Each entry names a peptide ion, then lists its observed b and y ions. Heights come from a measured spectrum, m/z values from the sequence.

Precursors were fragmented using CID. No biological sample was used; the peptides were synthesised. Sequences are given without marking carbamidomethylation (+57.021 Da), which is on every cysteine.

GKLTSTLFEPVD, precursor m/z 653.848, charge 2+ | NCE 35
233.113	50	y2+
299.208	10	b3+
330.166	549	y3+
400.255	70	b4+
424.747	30	b8++
459.209	210	y4+
487.287	50	b5+
489.269	30	b9++
537.795	210	b10++
587.329	330	b11++
588.335	260	b6+
606.277	230	y5+
625.337	220	y11++
701.419	240	b7+
719.361	90	y6+
820.409	70	y7+
848.488	470	b8+
907.441	90	y8+
977.530	999	b9+
1008.488	40	y9+
1074.583	10	b10+
1121.573	50	y10+
1173.651	10	b11+

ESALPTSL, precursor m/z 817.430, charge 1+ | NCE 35
401.203	20	b4+
417.234	999	y4+
498.256	10	b5+
530.318	80	y5+
599.304	40	b6+
601.356	30	y6+
686.336	160	b7+

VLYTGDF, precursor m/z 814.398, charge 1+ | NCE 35
281.113	60	y2+
338.135	30	y3+
376.223	130	b3+
439.182	480	y4+
477.271	210	b4+
534.292	190	b5+
602.246	999	y5+
649.319	839	b6+
715.330	30	y6+

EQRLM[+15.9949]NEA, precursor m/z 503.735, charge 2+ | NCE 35
219.098	54	y2+
258.108	27	b2+
333.140	297	y3+
394.690	27	b6++
414.210	108	b3+
459.211	999	b7++
480.176	135	y4+
527.294	54	b4+
593.260	108	y5+
674.329	162	b5+
749.361	135	y6+
788.372	81	b6+

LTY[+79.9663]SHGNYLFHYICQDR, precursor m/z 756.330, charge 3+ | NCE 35
290.146	20	y2+
418.204	60	y3+
427.166	20	b7++
427.695	20	y6++
458.169	80	b3+
496.224	509	y7++
508.697	70	b8++
545.201	80	b4+
565.239	50	b9++
569.759	120	y8++
578.235	350	y4+
626.301	120	y9++
638.774	30	b10++
682.260	170	b5+
691.319	649	y5+
707.303	350	b11++
707.832	470	y10++
739.281	160	b6+
764.854	30	y11++
788.835	350	b12++
793.364	719	y12++
845.377	160	b13++
853.324	140	b7+
854.383	999	y6+
861.894	569	y13++
905.410	509	y14++
925.392	80	b14++
989.421	60	b15++
991.441	390	y7+
1016.387	170	b8+
1026.925	629	y15++
1046.935	450	b16++
1077.449	180	y16++
1129.471	140	b9+
1138.510	170	y8+
1251.594	50	y9+
1276.540	240	b10+
1413.599	10	b11+
1414.657	20	y10+

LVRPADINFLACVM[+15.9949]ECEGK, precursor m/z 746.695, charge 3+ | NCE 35
233.660	20	b4++
326.692	20	b6++
333.177	50	y3+
369.261	40	b3+
383.235	20	b7++
385.146	30	y6++
434.681	30	y7++
440.256	80	b8++
466.314	20	b4+
493.208	150	y4+
513.790	400	b9++
514.696	300	y8++
537.351	50	b5+
550.214	210	y9++
570.332	559	b10++
605.851	559	b11++
606.757	180	y10++
622.250	210	y5+
652.378	90	b6+
680.291	220	y11++
685.866	280	b12++
735.400	390	b13++
737.312	999	y12++
765.462	40	b7+
769.286	370	y6+
793.854	50	y13++
808.918	190	b14++
851.368	40	y14++
868.354	250	y7+
873.439	270	b15++
879.505	150	b8+
886.886	20	y15++
935.413	130	y16++
953.455	270	b16++
1013.463	50	y17++
1017.976	629	b17++
1026.573	190	b9+
1028.385	440	y8+
1046.487	310	b18++
1062.997	40	y18++
1099.422	470	y9+
1139.657	110	b10+
1210.694	120	b11+
1212.506	90	y10+
1370.725	20	b12+
1469.793	10	b13+

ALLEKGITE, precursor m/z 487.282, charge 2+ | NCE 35
148.060	80	y1+
185.128	310	b2+
249.108	320	y2+
298.213	120	b3+
395.221	490	y7++
413.755	40	b8++
419.214	70	y4+
427.255	90	b4+
451.763	50	y8++
547.309	110	y5+
555.350	60	b5+
676.351	370	y6+
725.456	400	b7+
789.435	999	y7+
826.503	330	b8+

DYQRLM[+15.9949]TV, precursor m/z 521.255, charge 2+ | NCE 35
219.134	460	y2+
279.098	190	b2+
338.674	30	b5++
366.169	180	y3+
382.210	40	y6++
407.156	110	b3+
412.192	120	b6++
462.716	999	b7++
463.742	330	y7++
479.253	150	y4+
563.257	220	b4+
635.354	270	y5+
676.341	400	b5+
763.413	509	y6+
823.377	979	b6+
924.424	130	b7+

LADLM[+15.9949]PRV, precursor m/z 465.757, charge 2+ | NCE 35
185.128	280	b2+
300.155	240	b3+
371.240	999	y3+
373.697	150	y6++
407.218	150	b7++
409.215	60	y7++
413.239	120	b4+
518.276	380	y4+
560.275	509	b5+
631.360	180	y5+
746.387	969	y6+
817.424	140	y7+